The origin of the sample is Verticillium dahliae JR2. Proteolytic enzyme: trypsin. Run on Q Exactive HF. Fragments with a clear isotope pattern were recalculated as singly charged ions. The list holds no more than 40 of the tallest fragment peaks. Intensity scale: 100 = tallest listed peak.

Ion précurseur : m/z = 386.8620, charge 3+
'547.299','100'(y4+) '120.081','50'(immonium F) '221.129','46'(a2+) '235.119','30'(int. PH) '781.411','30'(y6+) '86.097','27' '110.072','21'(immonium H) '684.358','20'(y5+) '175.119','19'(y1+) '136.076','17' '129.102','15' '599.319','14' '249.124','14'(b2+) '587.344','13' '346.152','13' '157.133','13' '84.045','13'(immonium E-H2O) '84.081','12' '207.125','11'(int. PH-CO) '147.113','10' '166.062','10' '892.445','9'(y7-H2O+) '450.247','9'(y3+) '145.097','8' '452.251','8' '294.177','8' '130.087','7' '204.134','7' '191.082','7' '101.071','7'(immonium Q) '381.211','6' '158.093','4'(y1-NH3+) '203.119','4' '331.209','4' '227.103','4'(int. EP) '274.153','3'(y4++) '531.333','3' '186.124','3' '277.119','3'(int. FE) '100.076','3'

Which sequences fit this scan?
TFEPHPFQR
Confidence in the match: 0.99

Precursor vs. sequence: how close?
Compared with the calculated m/z (386.8612), the error amounts to +2.0 ppm.

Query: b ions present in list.
b2.